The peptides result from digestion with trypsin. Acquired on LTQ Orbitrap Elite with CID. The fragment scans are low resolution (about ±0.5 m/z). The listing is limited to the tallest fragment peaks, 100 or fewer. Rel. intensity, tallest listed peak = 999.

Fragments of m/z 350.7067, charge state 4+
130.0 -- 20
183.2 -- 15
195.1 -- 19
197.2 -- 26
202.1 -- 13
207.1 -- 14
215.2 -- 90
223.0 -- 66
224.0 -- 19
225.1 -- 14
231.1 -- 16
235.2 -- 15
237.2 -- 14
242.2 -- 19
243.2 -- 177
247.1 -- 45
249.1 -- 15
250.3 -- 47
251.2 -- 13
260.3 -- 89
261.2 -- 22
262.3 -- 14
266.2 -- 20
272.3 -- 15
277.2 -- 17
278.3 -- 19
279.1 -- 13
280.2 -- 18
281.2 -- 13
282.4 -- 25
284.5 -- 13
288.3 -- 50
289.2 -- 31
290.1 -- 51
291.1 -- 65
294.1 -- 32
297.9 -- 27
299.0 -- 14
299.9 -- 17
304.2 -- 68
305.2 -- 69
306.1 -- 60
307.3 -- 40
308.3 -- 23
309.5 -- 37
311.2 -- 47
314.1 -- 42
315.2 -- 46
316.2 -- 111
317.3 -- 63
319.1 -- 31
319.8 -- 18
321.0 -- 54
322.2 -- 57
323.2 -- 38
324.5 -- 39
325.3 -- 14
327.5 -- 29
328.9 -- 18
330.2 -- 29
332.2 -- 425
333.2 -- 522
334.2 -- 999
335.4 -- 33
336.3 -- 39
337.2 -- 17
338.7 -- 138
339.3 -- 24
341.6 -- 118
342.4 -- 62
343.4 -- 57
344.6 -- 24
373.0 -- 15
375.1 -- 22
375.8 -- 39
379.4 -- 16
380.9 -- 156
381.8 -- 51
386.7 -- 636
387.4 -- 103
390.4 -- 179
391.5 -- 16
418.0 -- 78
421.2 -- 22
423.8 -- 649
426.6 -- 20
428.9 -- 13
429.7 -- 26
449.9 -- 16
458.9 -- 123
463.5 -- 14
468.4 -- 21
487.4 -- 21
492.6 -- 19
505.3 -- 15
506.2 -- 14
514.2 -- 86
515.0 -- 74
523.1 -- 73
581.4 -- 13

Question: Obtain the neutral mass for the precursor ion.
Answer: Applying (m/z − 1.00728) × 4 yields 1398.798 Da.

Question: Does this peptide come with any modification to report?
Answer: The answer is no.

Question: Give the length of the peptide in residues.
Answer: The peptide has 12 residues.

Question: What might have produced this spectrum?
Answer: IEIQHPTLAHIK [99%]

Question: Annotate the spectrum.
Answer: 260.3 (y2), 468.4 (y4), 341.6 (y6++), 390.4 (y7++), 458.9 (y8++), 386.7 (y10+++), 215.2 (a2), 243.2 (b2 or y2-NH3)

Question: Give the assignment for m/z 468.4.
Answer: The signal at m/z 468.4 is annotated y4: the last 4 residues (AHIK), charge 1+.

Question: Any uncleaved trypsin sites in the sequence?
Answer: None present.

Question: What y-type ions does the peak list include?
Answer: y2, y4, y6, y7, y8 and y10.